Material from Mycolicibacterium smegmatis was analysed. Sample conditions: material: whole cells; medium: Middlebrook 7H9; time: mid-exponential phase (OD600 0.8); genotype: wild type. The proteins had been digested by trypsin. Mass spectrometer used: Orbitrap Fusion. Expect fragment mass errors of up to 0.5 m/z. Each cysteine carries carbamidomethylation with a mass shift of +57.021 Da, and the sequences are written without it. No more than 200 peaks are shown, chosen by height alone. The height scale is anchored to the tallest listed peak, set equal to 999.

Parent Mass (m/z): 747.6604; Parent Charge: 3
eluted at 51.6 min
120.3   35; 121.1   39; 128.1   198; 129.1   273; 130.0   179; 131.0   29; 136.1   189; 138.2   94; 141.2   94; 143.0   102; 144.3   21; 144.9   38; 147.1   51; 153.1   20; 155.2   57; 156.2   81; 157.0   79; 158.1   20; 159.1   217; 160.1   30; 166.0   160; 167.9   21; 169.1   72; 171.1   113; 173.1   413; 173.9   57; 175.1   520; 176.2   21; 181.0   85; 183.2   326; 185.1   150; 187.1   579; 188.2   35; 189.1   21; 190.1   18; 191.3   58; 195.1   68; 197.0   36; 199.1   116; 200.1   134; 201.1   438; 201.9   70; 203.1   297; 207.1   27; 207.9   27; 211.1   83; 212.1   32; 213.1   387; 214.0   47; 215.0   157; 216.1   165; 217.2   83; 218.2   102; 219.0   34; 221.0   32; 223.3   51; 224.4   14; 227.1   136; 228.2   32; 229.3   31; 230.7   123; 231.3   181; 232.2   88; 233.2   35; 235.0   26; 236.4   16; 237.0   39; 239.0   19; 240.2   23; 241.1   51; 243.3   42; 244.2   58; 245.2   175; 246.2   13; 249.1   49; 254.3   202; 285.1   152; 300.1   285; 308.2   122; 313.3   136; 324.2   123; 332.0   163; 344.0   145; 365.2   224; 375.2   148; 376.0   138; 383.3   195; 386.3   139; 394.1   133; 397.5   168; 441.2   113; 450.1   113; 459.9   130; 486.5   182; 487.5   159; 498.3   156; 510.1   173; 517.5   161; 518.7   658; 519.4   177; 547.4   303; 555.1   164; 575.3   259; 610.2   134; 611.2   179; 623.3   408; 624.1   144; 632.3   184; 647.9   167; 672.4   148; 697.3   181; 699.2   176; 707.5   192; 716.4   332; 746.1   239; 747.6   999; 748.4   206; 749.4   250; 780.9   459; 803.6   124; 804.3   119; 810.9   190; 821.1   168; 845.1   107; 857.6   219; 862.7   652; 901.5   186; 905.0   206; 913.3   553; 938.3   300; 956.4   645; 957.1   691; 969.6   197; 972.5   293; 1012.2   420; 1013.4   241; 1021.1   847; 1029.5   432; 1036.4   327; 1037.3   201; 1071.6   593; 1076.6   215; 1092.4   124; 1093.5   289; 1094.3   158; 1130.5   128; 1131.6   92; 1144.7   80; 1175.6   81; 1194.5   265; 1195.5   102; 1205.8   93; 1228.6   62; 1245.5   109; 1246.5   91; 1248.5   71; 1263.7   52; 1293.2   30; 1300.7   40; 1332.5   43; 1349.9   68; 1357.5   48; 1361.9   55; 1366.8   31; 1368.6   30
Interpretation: VTESTYEWHDEDWMTRR, high
Calculated mass: 2239.9593 Da; Precursor mass error: +0.0 ppm; Intensity explained: 25%; Source protein: 1,4-alpha-glucan branching enzyme GlgB (glgB, A0R1Y4); Position in protein: 234-250; Taxon: Mycolicibacterium smegmatis; Residues whose order the peaks leave open: E3-S4, E11-R16
Peak labels: 1021.1 y15 2+, 862.7 y12 2+, 956.4 y14 2+ or b15 2+, 1071.6 y16 2+, 913.3 y13 2+, 175.1 y1, 780.9 y11 2+, 201.1 b2, 173.1 a2, 623.3 y9 2+, 716.4 y10 2+, 575.3 y12 3+, 159.1 imm(W), 136.1 imm(Y), 555.1 y8 2+, 1245.5 y9, 1246.5 y9 isotope, 1248.5 b10